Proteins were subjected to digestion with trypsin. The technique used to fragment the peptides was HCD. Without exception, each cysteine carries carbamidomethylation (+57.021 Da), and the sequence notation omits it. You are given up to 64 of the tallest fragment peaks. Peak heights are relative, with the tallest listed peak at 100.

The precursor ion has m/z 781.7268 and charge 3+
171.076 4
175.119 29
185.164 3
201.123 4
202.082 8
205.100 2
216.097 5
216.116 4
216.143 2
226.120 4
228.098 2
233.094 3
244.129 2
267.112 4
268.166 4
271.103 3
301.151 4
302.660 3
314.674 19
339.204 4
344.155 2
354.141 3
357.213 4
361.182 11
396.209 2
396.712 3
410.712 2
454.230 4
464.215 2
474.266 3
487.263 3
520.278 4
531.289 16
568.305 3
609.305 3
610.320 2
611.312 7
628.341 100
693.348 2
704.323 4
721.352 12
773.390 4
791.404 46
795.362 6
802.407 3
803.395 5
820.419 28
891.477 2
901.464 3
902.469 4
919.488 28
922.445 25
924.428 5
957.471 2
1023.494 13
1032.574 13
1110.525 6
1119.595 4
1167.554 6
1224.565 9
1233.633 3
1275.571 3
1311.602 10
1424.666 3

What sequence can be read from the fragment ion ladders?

The precursor sits at m/z 781.7268 with charge 3+, so the neutral mass is 2342.159 Da.

y ions read from the C-terminal end; the starting point is water plus a proton (19.018):
y1 175.119: +156.101 = R
y ion 361.182: +186.063 = a gap, perhaps W, or A + D, or E + G
y ion 474.266: +113.084 = L/I
y ion 531.289: +57.023 = G
y ion 628.341: +97.052 = P
y ion 791.404: +163.063 = Y
y ion 922.445: +131.041 = M
y ion 1023.494: +101.049 = T
y ion 1110.525: +87.031 = S
y ion 1167.554: +57.029 = G
y ion 1224.565: +57.011 = G
y ion 1311.602: +87.037 = S
End of the y ladder to MH+: 1031.56 = residues left unassigned

b-ion series, N-terminus onward, starting at 1.007 (a proton):
b2 244.129: +243.122 = a gap, perhaps D + K, or R + S
b3 357.213: +113.084 = L/I
b4 520.278: +163.065 = Y
b6 721.352: +201.074 = a gap, perhaps N + S
b7 820.419: +99.067 = V
b8 919.488: +99.069 = V
b9 1032.574: +113.086 = L/I
b10 1119.595: +87.021 = S

Partial sequence: <gap 243.122>LY<gap 201.074>VVLSGGSTMYPGL<gap 186.063>R. Mass does not tell L from I, so L stands for either.

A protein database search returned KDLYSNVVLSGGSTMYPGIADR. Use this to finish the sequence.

243.122 = KD (calculated 243.122)
201.074 = SN (calculated 201.075)
186.063 = AD (calculated 186.064)
Calculated mass 2342.158 Da; observed 2342.159 Da.

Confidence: 0.99
Assignments: y1 175.12, LS internal 201.12, SN internal 202.08, TM-CO internal 205.10, b2-H2O 226.12, TM internal 233.09, b2 244.13, PGI internal 268.17, SNV internal 301.15, y6++ 314.67, b3-H2O 339.20, y3-NH3 344.16, b3 357.21, y3 361.18, y7++ 396.21, b7++ 410.71, PGIAD internal 454.23, YSNV internal 464.22, y4 474.27, b4 520.28, y5 531.29, y6-NH3 611.31, y6 628.34, b6-NH3 704.32, b6 721.35, y7-H2O 773.39, y7 791.40, b7-H2O 802.41, b7-NH3 803.40, b7 820.42, b8-NH3 902.47, b8 919.49, y8 922.45, y9 1023.49, b9 1032.57, y10 1110.53, b10 1119.60, y11 1167.55, y12 1224.57, y13 1311.60